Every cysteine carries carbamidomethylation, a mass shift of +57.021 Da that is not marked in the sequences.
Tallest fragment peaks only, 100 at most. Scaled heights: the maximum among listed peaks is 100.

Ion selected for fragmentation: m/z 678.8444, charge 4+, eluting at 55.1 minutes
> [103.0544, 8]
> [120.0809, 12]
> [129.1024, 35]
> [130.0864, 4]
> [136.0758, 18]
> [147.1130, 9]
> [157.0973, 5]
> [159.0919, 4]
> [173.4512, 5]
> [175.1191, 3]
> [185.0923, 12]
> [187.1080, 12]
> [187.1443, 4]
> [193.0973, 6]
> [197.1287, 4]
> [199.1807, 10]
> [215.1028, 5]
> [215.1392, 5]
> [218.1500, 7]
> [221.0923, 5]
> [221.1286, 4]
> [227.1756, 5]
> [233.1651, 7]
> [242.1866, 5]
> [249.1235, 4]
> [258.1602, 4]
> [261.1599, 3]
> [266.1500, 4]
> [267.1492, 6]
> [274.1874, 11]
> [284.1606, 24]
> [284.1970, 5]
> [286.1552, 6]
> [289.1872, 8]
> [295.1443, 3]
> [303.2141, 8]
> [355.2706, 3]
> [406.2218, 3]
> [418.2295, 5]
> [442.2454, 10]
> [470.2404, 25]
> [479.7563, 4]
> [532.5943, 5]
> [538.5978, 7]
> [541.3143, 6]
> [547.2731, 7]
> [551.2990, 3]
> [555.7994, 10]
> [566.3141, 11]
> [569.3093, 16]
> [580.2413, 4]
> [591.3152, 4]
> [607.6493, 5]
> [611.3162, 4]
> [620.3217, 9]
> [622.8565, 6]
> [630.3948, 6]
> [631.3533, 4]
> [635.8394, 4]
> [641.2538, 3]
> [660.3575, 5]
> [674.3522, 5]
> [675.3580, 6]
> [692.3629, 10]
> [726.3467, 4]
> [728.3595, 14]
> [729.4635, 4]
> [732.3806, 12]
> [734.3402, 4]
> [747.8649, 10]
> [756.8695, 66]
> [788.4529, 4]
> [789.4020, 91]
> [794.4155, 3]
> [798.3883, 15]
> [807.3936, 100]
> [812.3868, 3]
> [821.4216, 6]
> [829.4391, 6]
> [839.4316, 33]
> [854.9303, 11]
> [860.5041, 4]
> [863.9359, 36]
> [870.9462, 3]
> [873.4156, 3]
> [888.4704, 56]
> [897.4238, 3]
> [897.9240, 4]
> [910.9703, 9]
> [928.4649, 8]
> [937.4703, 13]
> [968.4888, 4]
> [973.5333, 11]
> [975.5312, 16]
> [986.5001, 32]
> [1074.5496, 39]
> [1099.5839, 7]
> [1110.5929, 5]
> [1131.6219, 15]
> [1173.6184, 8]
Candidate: LKGYETFFLTGTDEHGQKIEEAAK
Match confidence: almost certain
Modified residues: none; Molecular formula: C122H186N30O40; Precursor error: +1.6 ppm; Neutral mass: 2711.348 Da; Residues the ladder does not order: L1-K2, G3-E5, T12-D13, G16-Q17
Fragment matches:
147.1130  y1
218.1500  y2
289.1872  y3
418.2295  y4
547.2731  y5
660.3575  y6
788.4529  y7
973.5333  y9
1110.5929  y10
555.7994  y10^2
620.3217  y11^2
728.3595  y13^2
756.8695  y14^2
807.3936  y15^2
538.5978  y15^3
863.9359  y16^2
937.4703  y17^2
242.1866  b2
591.3152  b5
692.3629  b6
839.4316  b7
986.5001  b8
1099.5839  b9
129.1024  y1-H2O
130.0864  y1-NH3
611.3162  y11-H2O^2
747.8649  y14-H2O^2
798.3883  y15-H2O^2
854.9303  y16-H2O^2
928.4649  y17-H2O^2
821.4216  b7-H2O
968.4888  b8-H2O
1074.5496  b19-H2O^2
187.1443  int LT-CO
193.0973  int GY-CO
197.1287  int LT-H2O
215.1392  int LT
221.0923  int GY
221.1286  int TF-CO
233.1651  int FL-CO
249.1235  int TF
261.1599  int FL
267.1492  int FF-CO
295.1443  int FF
120.0809  F immonium
136.0758  Y immonium
Likely interfering peptide: SPVWVGGGAAFGPR, 2+, precursor 679.35. Ions: y1 175.1191, b2 185.0923, b3 284.1606, b4 470.2404, b5 569.3093, y7 675.3580, y8 732.3806, y9 789.4020, y10 888.4704, y12 1173.6184

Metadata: Organisms in this study: Sulfurospirillum multivorans and Sulfurospirillum cavolei NBRC 109482. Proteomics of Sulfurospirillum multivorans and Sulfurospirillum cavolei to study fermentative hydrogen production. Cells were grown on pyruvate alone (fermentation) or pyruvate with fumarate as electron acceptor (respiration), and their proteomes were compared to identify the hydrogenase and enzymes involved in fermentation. Recorded for this sample: material: cells; extract: crude extract, short SDS gel cleanup. Digested with trypsin. Instrument: Orbitrap Fusion, HCD.